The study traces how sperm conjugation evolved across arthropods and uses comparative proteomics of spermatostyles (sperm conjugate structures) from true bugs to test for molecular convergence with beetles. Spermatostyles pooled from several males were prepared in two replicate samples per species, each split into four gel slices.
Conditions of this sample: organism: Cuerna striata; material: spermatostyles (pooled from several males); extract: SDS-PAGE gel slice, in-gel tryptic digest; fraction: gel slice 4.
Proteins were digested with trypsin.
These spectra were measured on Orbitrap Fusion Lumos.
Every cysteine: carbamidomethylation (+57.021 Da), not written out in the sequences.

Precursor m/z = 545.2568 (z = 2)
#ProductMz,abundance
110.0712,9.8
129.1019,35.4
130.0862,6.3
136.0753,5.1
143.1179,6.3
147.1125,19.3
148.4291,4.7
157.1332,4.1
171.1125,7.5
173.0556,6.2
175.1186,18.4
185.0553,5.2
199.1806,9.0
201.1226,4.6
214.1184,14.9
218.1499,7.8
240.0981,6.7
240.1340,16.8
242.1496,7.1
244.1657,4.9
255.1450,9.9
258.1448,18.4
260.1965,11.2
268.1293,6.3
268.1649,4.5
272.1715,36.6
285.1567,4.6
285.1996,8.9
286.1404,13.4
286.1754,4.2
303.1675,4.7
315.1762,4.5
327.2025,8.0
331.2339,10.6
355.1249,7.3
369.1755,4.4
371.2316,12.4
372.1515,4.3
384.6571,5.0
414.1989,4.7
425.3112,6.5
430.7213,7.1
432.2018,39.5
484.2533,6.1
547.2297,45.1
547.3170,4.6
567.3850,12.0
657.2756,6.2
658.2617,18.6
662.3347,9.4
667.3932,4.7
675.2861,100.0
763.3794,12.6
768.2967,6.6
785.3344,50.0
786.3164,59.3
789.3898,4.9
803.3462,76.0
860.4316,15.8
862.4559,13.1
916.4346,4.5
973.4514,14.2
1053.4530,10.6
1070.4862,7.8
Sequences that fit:
  DNPTSADLEK (0.90)
Mods: none; Chemical formula: C44H72N12O20; Matched intensity: 15%; Bonds covered: 4 of 9; Source protein: Large ribosomal subunit protein P2 (g.12760, A0A1B6FRZ5); Measured neutral mass: 1088.499 Da; Order not fixed by the main ion series: D1-N2, S5-E9
Ions assigned:
y1-18	129.1019
y1-17	130.0862
y1	147.1125
y2-18	258.1448
y3-18	371.2316
y8^2+	430.7213
y6	662.3347
y7	763.3794
y8	860.4316